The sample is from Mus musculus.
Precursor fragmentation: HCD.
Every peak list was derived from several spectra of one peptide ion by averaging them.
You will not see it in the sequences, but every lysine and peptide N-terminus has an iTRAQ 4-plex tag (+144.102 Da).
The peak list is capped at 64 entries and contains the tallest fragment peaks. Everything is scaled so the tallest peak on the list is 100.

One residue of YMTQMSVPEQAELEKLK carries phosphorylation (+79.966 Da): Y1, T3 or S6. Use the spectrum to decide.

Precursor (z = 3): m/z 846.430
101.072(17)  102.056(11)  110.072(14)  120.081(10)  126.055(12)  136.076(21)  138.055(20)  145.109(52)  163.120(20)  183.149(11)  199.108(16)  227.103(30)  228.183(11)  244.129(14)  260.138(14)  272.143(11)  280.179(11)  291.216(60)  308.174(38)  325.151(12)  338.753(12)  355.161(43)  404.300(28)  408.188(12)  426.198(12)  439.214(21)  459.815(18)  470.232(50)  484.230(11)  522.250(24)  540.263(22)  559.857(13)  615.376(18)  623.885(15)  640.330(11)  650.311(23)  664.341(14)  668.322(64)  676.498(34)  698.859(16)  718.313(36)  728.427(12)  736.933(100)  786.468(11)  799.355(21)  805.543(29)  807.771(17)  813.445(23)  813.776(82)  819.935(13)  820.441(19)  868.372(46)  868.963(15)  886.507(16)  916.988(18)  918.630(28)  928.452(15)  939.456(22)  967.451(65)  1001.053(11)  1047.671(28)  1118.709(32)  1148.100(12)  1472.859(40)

S6 fits b3 at 540.263, b4 at 668.322 and b5 at 799.355; the alternative, T3, fails to. For b1 at 308.174, b3 at 540.263 and b4 at 668.322, S6 gives a match and placement on Y1 gives none. The peptide is YMTQMS(+79.97)VPEQAELEKLK, with the modification on S6.

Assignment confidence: very high, 99%
Fragment annotation: 101.072 imm. Q; 102.056 imm. E; 136.076 imm. Y; 145.109 whole tag; 199.108 int(PE-CO); 227.103 int(PE); 280.179 a1; 291.216 y1; 308.174 b1; 338.753 y3 2+; 355.161 int(PEQ); 404.300 y2; 426.198 int(PEQA); 439.214 b2; 459.815 y5 2+; 522.250 b3-H2O; 540.263 b3; 559.857 y7 2+; 615.376 y8-NH3 2+; 623.885 y8 2+; 640.330 a4; 650.311 b4-H2O; 668.322 b4; 676.498 y3; 728.427 y10-NH3 2+; 736.933 y10 2+; 786.468 y11 2+; 799.355 b5; 805.543 y4; 813.776 precursor-H3PO4 3+; 886.507 y13-H3PO4 2+; 918.630 y5; 967.451 b7-H3PO4; 1001.053 y15-H3PO4 2+; 1047.671 y6; 1118.709 y7; 1472.859 y10